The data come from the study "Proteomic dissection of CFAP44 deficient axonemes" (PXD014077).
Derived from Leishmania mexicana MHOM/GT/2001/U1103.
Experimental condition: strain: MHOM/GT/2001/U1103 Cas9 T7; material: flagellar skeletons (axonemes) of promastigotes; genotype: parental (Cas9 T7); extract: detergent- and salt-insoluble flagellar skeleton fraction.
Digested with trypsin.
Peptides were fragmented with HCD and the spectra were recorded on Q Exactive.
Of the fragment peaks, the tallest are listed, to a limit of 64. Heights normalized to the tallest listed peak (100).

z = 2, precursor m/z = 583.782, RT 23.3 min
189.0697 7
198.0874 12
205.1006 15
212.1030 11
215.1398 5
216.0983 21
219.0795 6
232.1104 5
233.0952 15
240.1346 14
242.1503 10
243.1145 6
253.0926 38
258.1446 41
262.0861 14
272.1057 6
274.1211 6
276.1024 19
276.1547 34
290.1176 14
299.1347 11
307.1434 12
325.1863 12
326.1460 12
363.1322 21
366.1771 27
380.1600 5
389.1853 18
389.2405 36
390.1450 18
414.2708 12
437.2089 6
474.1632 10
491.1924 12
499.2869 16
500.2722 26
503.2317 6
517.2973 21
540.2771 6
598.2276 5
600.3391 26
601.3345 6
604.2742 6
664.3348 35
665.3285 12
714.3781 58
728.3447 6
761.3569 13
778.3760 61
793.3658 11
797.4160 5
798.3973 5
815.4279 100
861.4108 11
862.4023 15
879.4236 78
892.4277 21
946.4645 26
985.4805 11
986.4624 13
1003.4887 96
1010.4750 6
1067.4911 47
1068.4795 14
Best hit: VGMTNM(+15.99)QLEK
Estimated confidence: 0.99
Bonds covered: 8 of 9
From protein: Elongation of fatty acids protein (LMXM_31_1160, E9B2P1)
Residues: 339-348
Residues whose order the peaks leave open: E9-K10
Explained peaks: 276.1547 is y2, 389.2405 is y3, 517.2973 is y4, 664.3348 is y5, 778.3760 is y6, 879.4236 is y7, 1010.4750 is y8, 1067.4911 is y9, 389.1853 is b4, 503.2317 is b5, 258.1446 is y2-H2O, 499.2869 is y4-H2O, 500.2722 is y4-NH3, 600.3391 is y5-CH4SO, 714.3781 is y6-CH4SO, 761.3569 is y6-NH3, 815.4279 is y7-CH4SO, 861.4108 is y7-H2O, 862.4023 is y7-NH3, 946.4645 is y8-CH4SO, 1003.4887 is y9-CH4SO, 272.1057 is internal GMT-H2O, 290.1176 is internal GMT, 363.1322 is internal TNM(+15.99), 390.1450 is internal NM(+15.99)Q, 491.1924 is internal TNM(+15.99)Q